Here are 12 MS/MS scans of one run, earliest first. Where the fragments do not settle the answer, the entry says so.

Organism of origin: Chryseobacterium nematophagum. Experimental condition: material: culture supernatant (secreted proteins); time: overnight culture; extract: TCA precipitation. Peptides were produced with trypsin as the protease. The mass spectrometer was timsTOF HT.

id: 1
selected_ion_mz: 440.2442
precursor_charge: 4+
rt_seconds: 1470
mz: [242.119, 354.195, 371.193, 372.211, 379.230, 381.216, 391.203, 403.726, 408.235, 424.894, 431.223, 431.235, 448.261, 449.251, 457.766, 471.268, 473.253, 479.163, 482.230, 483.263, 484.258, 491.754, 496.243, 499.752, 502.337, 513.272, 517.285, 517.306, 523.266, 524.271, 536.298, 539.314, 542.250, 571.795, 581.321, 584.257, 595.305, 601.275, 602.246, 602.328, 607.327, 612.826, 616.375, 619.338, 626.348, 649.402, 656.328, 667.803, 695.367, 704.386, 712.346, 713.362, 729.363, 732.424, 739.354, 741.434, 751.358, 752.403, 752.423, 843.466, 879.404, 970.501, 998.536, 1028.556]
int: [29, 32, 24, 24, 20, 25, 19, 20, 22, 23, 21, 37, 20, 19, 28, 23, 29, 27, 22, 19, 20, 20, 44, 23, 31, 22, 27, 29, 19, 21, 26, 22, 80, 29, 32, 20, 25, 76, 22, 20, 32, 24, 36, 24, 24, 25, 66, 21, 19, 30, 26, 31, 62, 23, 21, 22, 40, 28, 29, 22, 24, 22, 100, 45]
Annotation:
| m/z | ion |
|---|---|
| 517.306 | y4 |
| 616.375 | y5 |
| 601.275 | b5 |
| 729.363 | b6 |
| 471.268 | b8++ |
| 1028.556 | b9 |
| 571.795 | b10++ |
| 372.211 | y3-NH3 |
| 584.257 | b5-NH3 |
| 712.346 | b6-NH3 |
| 612.826 | b11-NH3++ |
| 371.193 | internal-QEI |
Call: KGHYDKIVSNVQEIK, fairly confident, 90%
Bond coverage: 6 of 14
Protein's organism: Chryseobacterium nematophagum
Stretches of unproven order: K1-D5, I7-V8, Q12-K15

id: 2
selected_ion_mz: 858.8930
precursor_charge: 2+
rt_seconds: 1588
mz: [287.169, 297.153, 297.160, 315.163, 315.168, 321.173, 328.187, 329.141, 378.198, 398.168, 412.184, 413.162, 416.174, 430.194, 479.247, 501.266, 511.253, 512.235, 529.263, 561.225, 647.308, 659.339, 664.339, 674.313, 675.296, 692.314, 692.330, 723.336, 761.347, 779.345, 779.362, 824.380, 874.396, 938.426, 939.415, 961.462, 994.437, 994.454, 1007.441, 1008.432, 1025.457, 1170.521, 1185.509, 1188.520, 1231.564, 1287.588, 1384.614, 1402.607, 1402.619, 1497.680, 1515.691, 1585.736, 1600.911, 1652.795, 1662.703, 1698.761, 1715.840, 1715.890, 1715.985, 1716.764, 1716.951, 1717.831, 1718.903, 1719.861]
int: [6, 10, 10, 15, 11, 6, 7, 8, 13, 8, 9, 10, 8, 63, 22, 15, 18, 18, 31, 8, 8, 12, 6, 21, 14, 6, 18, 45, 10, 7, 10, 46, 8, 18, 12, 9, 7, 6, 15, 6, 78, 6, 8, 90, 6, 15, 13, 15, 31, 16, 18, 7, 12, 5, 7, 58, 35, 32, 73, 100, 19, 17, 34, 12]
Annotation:
| m/z | ion |
|---|---|
| 321.173 | y3 |
| 378.198 | y4 |
| 479.247 | y5 |
| 723.336 | y7 |
| 824.380 | y8 |
| 938.426 | y9 |
| 1025.457 | y10 |
| 1188.520 | y11 |
| 1287.588 | y12 |
| 1402.619 | y13 |
| 1515.691 | y14 |
| 315.168 | b3 |
| 430.194 | b4 |
| 529.263 | b5 |
| 692.330 | b6 |
| 779.362 | b7 |
| 994.454 | b9 |
| 659.339 | y7-CH4SO |
| 961.462 | y10-CH4SO |
| 1007.441 | y10-H2O |
| 1008.432 | y10-NH3 |
| 1170.521 | y11-H2O |
| 1384.614 | y13-H2O |
| 1497.680 | y14-H2O |
| 297.153 | b3-H2O |
| 412.184 | b4-H2O |
| 413.162 | b4-NH3 |
| 511.253 | b5-H2O |
| 512.235 | b5-NH3 |
| 674.313 | b6-H2O |
| 675.296 | b6-NH3 |
| 761.347 | b7-H2O |
| 287.169 | a3 |
| 501.266 | a5 |
| 328.187 | internal-IDV |
Call: NSIDVYSNTPM(ox)TGSSK, confident, 99%
Bond coverage: 11 of 15
Stretches of unproven order: N1-S2, P10-M11, S14-K16

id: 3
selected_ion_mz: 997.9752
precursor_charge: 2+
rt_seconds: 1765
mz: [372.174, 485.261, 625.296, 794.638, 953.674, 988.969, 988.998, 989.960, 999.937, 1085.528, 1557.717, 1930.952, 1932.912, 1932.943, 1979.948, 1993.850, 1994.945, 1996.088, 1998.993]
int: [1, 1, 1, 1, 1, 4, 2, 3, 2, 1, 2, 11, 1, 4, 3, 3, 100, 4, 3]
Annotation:
| m/z | ion |
|---|---|
| 372.174 | b3 |
| 485.261 | b4 |
| 1085.528 | b9 |
| 625.296 | y11-NH3++ |
| 988.969 | p-H2O++ |
| 1994.945 | p |
Call: EIELEDKVENM(ox)GAQM(ox)VK, tentative, 60% or anything else, tentative, 40%

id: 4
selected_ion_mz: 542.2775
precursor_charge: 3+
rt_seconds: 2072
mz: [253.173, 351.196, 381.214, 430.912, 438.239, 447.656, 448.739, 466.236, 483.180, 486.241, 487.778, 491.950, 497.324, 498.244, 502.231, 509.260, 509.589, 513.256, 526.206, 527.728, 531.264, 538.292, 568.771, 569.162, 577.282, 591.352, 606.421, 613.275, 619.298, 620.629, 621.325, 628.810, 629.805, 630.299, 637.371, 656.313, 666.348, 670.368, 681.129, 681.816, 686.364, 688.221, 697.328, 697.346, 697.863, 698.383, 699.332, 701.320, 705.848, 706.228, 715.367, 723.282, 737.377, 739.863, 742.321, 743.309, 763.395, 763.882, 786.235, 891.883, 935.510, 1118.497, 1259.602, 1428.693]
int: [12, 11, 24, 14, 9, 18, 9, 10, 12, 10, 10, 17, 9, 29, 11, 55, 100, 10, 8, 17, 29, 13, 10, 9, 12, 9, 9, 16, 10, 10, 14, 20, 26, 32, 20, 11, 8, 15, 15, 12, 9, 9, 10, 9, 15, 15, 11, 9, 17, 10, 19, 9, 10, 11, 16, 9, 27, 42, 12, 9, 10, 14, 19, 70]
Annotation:
| m/z | ion |
|---|---|
| 381.214 | y3 |
| 637.371 | y5 |
| 629.805 | y10++ |
| 1428.693 | y12 |
| 763.395 | y13++ |
| 509.260 | y13+++ |
| 739.863 | b13++ |
| 513.256 | y8-NH3++ |
| 577.282 | y9-H2O++ |
| 705.848 | y12-H2O++ |
| 509.589 | y13+++ M+1 |
Call: VPGISEEEFQKYAK, fairly confident, 90%
Bond coverage: 6 of 13
Stretches of unproven order: G3-I4, S5-F9, Q10-K11, Y12-A13

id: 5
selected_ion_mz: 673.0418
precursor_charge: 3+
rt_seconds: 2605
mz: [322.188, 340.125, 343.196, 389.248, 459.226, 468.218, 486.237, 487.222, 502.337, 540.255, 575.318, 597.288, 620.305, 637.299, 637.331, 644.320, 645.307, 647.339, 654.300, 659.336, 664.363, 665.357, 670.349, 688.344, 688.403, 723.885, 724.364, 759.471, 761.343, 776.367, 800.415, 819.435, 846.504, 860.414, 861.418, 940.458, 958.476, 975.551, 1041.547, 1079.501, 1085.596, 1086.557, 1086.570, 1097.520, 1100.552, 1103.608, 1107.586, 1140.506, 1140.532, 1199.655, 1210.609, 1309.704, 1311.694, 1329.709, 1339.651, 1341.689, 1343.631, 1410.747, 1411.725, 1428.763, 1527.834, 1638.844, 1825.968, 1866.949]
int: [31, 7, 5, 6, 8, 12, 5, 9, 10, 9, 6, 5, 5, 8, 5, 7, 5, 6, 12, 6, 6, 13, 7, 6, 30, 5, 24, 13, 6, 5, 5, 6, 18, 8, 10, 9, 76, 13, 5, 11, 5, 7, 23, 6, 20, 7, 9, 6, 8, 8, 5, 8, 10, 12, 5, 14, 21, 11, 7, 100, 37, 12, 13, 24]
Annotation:
| m/z | ion |
|---|---|
| 389.248 | y3 |
| 502.337 | y4 |
| 759.471 | y7 |
| 846.504 | y8 |
| 975.551 | y9 |
| 1103.608 | y10 |
| 1329.709 | y12 |
| 665.357 | y12++ |
| 575.318 | b5 |
| 688.403 | b6 |
| 1085.596 | y10-H2O |
| 1086.570 | y10-NH3 |
| 1311.694 | y12-H2O |
| 1825.968 | b17-NH3 |
Call: KAEVFLPEQESGSLILTR, fairly confident, 90%
Bond coverage: 8 of 17
Stretches of unproven order: K1-F5, P7-E8, G12-L14, L16-R18

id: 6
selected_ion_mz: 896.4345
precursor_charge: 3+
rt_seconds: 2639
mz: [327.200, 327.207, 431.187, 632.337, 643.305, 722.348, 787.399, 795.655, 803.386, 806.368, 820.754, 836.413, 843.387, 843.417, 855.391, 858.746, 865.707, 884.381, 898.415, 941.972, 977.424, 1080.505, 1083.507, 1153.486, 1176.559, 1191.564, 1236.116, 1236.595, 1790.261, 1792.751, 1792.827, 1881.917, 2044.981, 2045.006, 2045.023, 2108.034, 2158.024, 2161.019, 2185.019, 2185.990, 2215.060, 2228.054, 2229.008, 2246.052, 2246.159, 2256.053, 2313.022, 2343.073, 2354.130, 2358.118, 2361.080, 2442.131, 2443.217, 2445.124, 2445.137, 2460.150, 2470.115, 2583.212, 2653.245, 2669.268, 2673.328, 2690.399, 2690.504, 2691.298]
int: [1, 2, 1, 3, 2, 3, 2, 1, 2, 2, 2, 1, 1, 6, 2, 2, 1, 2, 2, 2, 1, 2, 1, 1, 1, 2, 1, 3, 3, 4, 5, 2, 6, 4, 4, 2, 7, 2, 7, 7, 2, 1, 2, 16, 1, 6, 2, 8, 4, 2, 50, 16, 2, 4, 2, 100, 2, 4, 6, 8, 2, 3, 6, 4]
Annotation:
| m/z | ion |
|---|---|
| 632.337 | y5 |
| 803.386 | y13++ |
| 1881.917 | y15 |
| 2044.981 | y16 |
| 2246.052 | y18 |
| 2361.080 | y19 |
| 2460.150 | y20 |
| 327.200 | b3 |
| 643.305 | b6 |
| 806.368 | b7 |
| 2228.054 | y18-H2O |
| 2229.008 | y18-NH3 |
| 2343.073 | y19-H2O |
| 2442.131 | y20-H2O |
Call: NIVDSNYLYYHLNFSPDNKNEK, fairly confident, 90%
Bond coverage: 7 of 21
Stretches of unproven order: N1-I2, S5-N6, L8-Y9, Y10-D17, N18-K22

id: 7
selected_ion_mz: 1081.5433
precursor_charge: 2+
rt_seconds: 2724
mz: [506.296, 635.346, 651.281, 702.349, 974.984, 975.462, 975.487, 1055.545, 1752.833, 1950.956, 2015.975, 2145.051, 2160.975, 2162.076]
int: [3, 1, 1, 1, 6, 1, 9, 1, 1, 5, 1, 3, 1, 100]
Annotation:
| m/z | ion |
|---|---|
| 506.296 | y4 |
| 635.346 | y5 |
| 1055.545 | y8 |
| 1752.833 | y13 |
| 974.984 | y15++ |
| 702.349 | b6 |
| 2015.975 | b16 |
| 2162.076 | p |
| 975.487 | y15++ M+1 |
Call: NVPVEYYIEKEYEPYVK, fairly confident, 90%
Bond coverage: 7 of 16
Protein's organism: Chryseobacterium nematophagum
Stretches of unproven order: N1-V2, P3-V4, E5-Y6, Y7-E9, K10-Y12, P14-V16

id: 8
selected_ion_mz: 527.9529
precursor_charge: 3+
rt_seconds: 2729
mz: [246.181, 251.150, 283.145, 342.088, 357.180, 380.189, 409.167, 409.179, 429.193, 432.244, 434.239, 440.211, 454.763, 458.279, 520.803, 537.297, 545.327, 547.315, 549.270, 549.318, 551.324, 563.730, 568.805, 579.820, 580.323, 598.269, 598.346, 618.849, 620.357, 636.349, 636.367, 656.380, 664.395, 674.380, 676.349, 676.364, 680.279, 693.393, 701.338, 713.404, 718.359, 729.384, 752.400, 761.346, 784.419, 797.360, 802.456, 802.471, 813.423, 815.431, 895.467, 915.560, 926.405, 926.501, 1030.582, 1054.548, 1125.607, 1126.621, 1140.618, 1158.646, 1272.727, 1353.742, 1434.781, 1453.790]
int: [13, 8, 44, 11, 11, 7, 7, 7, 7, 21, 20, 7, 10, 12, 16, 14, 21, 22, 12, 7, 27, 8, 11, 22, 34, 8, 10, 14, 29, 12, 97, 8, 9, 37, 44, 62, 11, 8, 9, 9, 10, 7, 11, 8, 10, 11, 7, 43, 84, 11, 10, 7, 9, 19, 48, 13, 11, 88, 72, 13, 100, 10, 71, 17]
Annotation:
| m/z | ion |
|---|---|
| 246.181 | y2 |
| 432.244 | y4 |
| 545.327 | y5 |
| 674.380 | y6 |
| 802.471 | y7 |
| 915.560 | y8 |
| 458.279 | y8++ |
| 1030.582 | y9 |
| 1158.646 | y10 |
| 579.820 | y10++ |
| 636.367 | y11++ |
| 1434.781 | y12 |
| 1140.618 | y10-H2O |
| 283.145 | a2 |
| 357.180 | internal-LQD |
Call: FYLQDLKELGEVK, confident, 99%
Bond coverage: 10 of 12
Protein's organism: Chryseobacterium nematophagum
Stretches of unproven order: G10-E11, V12-K13

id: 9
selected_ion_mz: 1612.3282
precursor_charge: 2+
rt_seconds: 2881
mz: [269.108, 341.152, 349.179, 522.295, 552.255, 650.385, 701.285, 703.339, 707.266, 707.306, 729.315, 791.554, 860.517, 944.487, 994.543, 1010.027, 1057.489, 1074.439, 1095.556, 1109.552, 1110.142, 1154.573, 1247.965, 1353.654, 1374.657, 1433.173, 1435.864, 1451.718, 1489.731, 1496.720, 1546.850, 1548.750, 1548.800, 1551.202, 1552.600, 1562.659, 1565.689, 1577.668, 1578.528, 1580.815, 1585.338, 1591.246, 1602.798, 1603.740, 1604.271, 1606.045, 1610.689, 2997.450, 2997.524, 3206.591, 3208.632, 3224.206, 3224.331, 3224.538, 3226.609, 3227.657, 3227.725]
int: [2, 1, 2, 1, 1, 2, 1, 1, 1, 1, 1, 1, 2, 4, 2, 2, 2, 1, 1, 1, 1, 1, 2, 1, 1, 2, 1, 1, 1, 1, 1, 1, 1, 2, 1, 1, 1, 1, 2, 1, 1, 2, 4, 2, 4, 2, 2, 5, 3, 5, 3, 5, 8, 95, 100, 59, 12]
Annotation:
| m/z | ion |
|---|---|
| 522.295 | y4 |
| 650.385 | y5 |
| 860.517 | y7 |
| 1546.850 | y13 |
| 2997.450 | y28 |
| 944.487 | b9 |
| 1489.731 | b28++ |
Call: LIPNNYTGAYTLNGGGAC(cam)PSLTQPIKFEVK, tentative, 60% or anything else, tentative, 40%

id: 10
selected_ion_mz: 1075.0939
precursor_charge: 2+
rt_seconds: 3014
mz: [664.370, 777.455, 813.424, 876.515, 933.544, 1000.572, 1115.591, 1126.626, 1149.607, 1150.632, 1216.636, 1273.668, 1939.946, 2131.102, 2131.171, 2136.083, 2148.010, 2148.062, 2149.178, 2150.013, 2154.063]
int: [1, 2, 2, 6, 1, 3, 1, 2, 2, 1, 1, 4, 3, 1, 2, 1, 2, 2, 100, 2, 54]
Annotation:
| m/z | ion |
|---|---|
| 1000.572 | y9 |
| 1115.591 | y10 |
| 1216.636 | y11 |
| 1273.668 | y12 |
| 664.370 | b6 |
| 777.455 | b7 |
| 876.515 | b8 |
| 933.544 | b9 |
| 1149.607 | b11 |
| 2149.178 | p |
Call: KSYIATLVGTDPNTDISLLK, fairly confident, 90%
Bond coverage: 6 of 19
Stretches of unproven order: K1-T6, P12-K20

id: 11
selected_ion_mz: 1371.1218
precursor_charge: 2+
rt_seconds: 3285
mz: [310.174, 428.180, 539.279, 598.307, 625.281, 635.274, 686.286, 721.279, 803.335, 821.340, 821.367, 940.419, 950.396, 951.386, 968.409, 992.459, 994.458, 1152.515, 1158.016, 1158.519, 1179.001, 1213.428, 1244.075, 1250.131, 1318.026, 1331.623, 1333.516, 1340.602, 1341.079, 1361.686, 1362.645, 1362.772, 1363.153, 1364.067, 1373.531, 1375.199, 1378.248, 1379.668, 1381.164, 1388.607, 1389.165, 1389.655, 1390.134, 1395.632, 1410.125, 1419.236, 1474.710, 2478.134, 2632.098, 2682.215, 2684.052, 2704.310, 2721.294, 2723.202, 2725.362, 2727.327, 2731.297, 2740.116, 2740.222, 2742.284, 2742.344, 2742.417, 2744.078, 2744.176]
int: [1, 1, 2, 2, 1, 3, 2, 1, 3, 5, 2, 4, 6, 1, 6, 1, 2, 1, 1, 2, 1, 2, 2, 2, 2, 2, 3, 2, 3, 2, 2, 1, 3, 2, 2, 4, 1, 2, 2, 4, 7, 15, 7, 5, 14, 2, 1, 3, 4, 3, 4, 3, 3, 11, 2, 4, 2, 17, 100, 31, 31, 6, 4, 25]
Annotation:
| m/z | ion |
|---|---|
| 821.367 | y6 |
| 428.180 | b3 |
| 821.340 | b6 |
| 968.409 | b7 |
| 803.335 | b6-H2O |
| 950.396 | b7-H2O |
| 940.419 | a7 |
Call: TYYYETFPSNNEQLGLWMEAER, tentative, 60% or anything else, tentative, 40%

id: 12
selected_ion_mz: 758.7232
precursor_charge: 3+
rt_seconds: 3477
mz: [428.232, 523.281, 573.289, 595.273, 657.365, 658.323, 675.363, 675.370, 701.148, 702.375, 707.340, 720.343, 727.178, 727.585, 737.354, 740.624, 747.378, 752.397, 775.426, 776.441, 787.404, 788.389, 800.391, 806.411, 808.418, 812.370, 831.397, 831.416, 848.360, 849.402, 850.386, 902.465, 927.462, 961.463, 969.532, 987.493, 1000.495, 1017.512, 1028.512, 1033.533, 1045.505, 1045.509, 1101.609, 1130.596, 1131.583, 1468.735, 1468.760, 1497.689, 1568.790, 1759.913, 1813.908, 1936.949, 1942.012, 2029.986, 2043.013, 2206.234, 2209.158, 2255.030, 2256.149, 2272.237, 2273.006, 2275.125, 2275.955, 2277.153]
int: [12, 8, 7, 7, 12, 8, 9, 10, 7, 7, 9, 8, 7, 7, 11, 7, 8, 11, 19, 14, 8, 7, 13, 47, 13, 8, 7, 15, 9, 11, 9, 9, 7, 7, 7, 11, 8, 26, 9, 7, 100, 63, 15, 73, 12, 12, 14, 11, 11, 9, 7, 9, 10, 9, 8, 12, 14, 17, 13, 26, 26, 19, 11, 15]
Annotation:
| m/z | ion |
|---|---|
| 720.343 | y6 |
| 1045.505 | y9 |
| 1468.760 | y13 |
| 800.391 | y14++ |
| 675.370 | b6 |
| 806.411 | b7 |
| 1017.512 | b9 |
| 1130.596 | b10 |
| 1028.512 | y18-H2O++ |
| 657.365 | b6-H2O |
| 788.389 | b7-H2O |
| 1000.495 | b9-NH3 |
Call: VTVVEFMPNIVPVEDEEISK, fairly confident, 90%
Bond coverage: 6 of 19
Protein's organism: Chryseobacterium nematophagum
Stretches of unproven order: V1-F6, P8-N9, P12-E14, D15-K20